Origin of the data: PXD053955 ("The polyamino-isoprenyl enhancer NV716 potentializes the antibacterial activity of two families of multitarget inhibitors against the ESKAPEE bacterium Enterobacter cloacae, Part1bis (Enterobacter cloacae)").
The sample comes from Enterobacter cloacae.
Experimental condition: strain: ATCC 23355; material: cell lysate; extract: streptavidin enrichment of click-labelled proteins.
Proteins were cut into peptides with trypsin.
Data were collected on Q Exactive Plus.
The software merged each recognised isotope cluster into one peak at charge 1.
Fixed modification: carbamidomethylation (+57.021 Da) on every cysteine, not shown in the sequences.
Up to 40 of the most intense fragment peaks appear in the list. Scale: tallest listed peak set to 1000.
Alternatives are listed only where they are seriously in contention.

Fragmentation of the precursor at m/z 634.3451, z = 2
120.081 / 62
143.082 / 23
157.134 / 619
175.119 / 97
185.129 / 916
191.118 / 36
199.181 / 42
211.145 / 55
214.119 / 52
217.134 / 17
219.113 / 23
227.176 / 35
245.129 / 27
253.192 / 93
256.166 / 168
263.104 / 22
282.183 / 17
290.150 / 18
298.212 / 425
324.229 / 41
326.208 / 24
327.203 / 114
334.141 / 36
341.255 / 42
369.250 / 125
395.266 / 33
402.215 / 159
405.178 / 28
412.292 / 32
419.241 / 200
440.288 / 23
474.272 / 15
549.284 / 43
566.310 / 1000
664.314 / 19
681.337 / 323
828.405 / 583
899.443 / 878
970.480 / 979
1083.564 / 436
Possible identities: {"ALLAAFDFPFR": "very high"}
Chemical formula: C63H90N14O14
Calculated monoisotopic mass: 1266.6761 Da
Mass error: -0.4 ppm
Backbone bonds with an ion: 8 of 10
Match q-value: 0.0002
Taxon: Enterobacter cloacae
Neutral mass: 1266.676 Da
Residues whose order the peaks leave open: A1-L2, P9-F10
Identified fragments:
F immonium: 120.08
int. AA: 143.08
a2+: 157.13
y1+: 175.12
b2+: 185.13
int. AF-CO: 191.12
int. LL-CO: 199.18
int. FP-CO: 217.13
int. AF: 219.11
int. LL: 227.18
int. FP: 245.13
int. LAA: 256.17
int. FD: 263.10
int. AAF: 290.15
b3+: 298.21
int. AFD: 334.14
a4+: 341.26
b4+: 369.25
y3-NH3+: 402.22
int. AAFD: 405.18
a5+: 412.29
y3+: 419.24
b5+: 440.29
y4-NH3+: 549.28
y4+: 566.31
y5-NH3+: 664.31
y5+: 681.34
y6+: 828.41
y7+: 899.44
y8+: 970.48
y9+: 1083.56